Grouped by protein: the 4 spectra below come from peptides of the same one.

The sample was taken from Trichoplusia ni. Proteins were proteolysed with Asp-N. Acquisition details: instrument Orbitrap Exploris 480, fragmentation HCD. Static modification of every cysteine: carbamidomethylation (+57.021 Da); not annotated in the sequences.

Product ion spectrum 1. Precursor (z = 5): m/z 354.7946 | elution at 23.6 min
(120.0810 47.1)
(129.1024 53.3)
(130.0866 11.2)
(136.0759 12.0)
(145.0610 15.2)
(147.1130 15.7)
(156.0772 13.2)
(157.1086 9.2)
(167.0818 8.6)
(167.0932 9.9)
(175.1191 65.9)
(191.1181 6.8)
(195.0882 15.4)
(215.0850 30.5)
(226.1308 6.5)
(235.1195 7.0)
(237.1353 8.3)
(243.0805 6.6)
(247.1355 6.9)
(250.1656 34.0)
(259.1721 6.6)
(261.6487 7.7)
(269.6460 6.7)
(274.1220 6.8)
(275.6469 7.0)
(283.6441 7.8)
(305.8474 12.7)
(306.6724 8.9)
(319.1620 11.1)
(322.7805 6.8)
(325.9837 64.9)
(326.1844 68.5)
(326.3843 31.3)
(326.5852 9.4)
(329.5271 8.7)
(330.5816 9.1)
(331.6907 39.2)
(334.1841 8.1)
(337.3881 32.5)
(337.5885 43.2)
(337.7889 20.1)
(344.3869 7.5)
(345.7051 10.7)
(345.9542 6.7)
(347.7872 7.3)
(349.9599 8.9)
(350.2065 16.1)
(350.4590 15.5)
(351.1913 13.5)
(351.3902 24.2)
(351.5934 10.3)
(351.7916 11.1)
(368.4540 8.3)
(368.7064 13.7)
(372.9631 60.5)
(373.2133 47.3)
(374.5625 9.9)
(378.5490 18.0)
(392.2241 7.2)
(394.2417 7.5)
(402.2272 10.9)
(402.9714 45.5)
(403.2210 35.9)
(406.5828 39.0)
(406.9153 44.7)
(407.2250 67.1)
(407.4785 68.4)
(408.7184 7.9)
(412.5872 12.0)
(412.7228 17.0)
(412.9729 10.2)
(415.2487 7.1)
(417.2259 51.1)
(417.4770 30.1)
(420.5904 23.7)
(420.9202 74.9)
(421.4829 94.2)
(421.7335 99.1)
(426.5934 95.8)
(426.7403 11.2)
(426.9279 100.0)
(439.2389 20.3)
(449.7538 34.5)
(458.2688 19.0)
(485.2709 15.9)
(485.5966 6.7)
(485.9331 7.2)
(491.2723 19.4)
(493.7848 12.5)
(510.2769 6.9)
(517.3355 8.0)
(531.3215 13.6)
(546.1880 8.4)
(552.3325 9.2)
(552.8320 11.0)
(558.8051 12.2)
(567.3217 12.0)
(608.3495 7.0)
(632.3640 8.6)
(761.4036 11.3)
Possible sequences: {"SGHRQAFAPRPAYRR": 0.99}
What each peak is:
imm. F: 120.0810
imm. Y: 136.0759
b2+: 145.0610
y1-H2O+: 157.1086
y1+: 175.1191
b5++: 283.6441
y7+++: 305.8474
b6++: 319.1620
y13^5: 325.9837
y13^5 M+1: 326.1844
y13^5 M+2: 326.3843
y13^5 M+3: 326.5852
y8+++: 329.5271
y5++: 331.6907
y14^5: 337.3881
y14^5 M+1: 337.5885
y14^5 M+2: 337.7889
precursor-H2O^5: 351.1913
precursor-NH3^5: 351.3902
precursor-NH3^5 M+1: 351.5934
precursor-NH3^5 M+2: 351.7916
y9+++: 378.5490
y10+++: 402.2272
y7-NH3++: 449.7538
y7++: 458.2688
y8-NH3++: 485.2709
y8++: 493.7848
y9-NH3++: 558.8051
y9++: 567.3217

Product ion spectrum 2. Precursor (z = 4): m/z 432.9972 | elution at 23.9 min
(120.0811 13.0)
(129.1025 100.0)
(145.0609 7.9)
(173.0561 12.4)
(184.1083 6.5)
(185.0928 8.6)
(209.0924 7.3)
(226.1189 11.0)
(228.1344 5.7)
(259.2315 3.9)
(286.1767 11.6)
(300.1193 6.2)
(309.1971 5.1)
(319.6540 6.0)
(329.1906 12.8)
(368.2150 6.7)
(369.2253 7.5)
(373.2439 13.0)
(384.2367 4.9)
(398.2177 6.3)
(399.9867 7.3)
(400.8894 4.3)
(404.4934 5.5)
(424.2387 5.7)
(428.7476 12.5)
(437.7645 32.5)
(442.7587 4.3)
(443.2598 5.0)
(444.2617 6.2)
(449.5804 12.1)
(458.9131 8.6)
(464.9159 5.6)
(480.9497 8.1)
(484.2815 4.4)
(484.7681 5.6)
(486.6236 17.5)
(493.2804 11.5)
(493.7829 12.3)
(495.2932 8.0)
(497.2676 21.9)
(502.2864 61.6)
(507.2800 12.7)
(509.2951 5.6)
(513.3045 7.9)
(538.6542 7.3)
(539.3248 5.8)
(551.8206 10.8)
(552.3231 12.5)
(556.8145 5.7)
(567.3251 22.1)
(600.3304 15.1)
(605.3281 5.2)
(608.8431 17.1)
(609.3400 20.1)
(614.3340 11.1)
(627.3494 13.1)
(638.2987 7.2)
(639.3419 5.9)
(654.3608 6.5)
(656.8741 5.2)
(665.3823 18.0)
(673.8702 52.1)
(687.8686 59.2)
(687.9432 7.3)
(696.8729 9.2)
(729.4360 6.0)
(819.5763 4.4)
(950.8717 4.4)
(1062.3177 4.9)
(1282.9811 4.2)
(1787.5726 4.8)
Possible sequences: {"DGVKLNVEEKKTRGR": 0.99}
What each peak is:
a2+: 145.0609
b2+: 173.0561
y5++: 309.1971
y9+++: 368.2150
y6++: 373.2439
y7++: 437.7645
y12+++: 486.6236
y8-H2O++: 493.2804
y8-H2O++ M+1: 493.7829
b5-H2O+: 495.2932
y8++: 502.2864
b5+: 513.3045
y14+++: 538.6542
y9++: 551.8206
y9++ M+1: 552.3231
y10-NH3++: 600.3304
y10++: 608.8431
b6-H2O+: 609.3400
b6+: 627.3494
y11-NH3++: 656.8741
y11++: 665.3823
y12++: 729.4360

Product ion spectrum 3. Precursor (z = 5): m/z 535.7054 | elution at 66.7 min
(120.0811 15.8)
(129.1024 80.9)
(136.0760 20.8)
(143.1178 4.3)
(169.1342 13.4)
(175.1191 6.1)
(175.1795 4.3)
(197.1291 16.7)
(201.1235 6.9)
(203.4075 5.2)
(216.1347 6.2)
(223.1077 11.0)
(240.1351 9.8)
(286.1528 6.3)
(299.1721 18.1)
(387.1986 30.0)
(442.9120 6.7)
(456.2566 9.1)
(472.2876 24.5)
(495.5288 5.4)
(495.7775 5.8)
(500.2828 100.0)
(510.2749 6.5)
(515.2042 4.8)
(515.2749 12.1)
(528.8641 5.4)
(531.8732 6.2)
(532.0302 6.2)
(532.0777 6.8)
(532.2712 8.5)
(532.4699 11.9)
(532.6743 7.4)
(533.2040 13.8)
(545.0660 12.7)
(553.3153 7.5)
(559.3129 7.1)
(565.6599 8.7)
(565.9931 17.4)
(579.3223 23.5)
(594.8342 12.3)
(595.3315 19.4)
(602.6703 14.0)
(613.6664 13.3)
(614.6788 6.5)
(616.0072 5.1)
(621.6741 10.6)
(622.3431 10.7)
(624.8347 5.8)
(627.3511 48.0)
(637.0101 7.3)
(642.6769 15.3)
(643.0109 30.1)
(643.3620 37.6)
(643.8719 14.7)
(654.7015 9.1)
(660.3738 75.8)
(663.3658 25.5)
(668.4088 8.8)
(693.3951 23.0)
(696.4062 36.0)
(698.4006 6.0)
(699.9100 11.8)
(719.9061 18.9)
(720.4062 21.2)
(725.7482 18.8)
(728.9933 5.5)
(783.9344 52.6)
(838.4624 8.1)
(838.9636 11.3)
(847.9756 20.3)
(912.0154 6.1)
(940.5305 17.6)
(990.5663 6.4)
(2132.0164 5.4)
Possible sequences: {"RETLPVVGQKQIHNRIQQLNFR": 0.99}
What each peak is:
imm. F: 120.0811
PV-CO internal: 169.1342
y1+: 175.1191
PV internal: 197.1291
b2+: 286.1528
b5++: 299.1721
b3+: 387.1986
a4+: 472.2876
b4+: 500.2828
y13+++: 565.6599
y13+++ M+1: 565.9931
b5-H2O+: 579.3223
y9++: 594.8342
y15+++: 627.3511
y16+++: 660.3738
y10++: 663.3658
a6+: 668.4088
y17+++: 693.3951
b6+: 696.4062
y11++: 719.9061
y11++ M+1: 720.4062
y18+++: 725.7482
y12++: 783.9344
y13++: 847.9756
y14++: 912.0154
y15++: 940.5305
b17-H2O++: 990.5663

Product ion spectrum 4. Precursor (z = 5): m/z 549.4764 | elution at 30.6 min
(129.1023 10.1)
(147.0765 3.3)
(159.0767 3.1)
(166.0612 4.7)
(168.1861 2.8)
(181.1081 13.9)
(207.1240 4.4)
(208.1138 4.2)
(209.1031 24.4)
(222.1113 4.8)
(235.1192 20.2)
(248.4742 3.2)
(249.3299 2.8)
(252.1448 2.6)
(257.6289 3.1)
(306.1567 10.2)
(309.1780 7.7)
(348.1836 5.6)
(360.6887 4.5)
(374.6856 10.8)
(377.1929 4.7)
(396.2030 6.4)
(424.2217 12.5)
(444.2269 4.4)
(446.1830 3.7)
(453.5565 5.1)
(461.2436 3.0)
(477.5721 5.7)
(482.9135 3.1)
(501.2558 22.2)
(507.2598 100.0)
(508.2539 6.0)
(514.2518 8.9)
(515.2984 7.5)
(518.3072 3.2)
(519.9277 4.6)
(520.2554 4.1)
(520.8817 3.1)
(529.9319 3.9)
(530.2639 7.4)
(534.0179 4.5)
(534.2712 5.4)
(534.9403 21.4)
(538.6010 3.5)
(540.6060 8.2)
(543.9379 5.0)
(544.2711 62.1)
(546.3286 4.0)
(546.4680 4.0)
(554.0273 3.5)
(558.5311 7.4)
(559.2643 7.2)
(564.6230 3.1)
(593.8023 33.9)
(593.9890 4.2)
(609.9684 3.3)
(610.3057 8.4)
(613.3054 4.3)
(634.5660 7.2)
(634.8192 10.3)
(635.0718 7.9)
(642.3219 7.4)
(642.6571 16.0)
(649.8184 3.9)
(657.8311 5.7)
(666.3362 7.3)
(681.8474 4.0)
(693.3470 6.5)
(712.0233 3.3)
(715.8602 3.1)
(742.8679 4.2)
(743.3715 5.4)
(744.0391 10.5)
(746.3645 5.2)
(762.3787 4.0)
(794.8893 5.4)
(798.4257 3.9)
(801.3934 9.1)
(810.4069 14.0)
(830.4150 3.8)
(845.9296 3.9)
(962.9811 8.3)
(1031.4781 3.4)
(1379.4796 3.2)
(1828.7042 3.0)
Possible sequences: {"HAPHAPHAPHAPHAQPPPAEGGRRYS": 0.99}
What each peak is:
a2+: 181.1081
b2+: 209.1031
b4++: 222.1113
b5++: 257.6289
b3+: 306.1567
y6++: 348.1836
b7++: 374.6856
APHA internal: 377.1929
y11+++: 396.2030
b13+++: 453.5565
y14+++: 508.2539
b5+: 514.2518
b15+++: 519.9277
y15+++: 540.6060
y11++: 593.8023
y17+++: 609.9684
y18+++: 642.3219
y18+++ M+1: 642.6571
y12++: 657.8311
y13++: 693.3470
y21+++: 744.0391
b8-H2O+: 801.3934
y15++: 810.4069
y16++: 845.9296
y18++: 962.9811

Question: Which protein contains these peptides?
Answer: Ras GTPase-activating protein-binding protein 2 (LOC113493164, A0A7E5VES6).

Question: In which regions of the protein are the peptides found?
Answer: RETLPVVGQKQIHNRIQQLNFR (51-72), HAPHAPHAPHAPHAQPPPAEGGRRYS (300-325), DGVKLNVEEKKTRGR (402-416), SGHRQAFAPRPAYRR (425-439).

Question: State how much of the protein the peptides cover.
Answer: Sequence coverage is 18% (78 of 439 residues).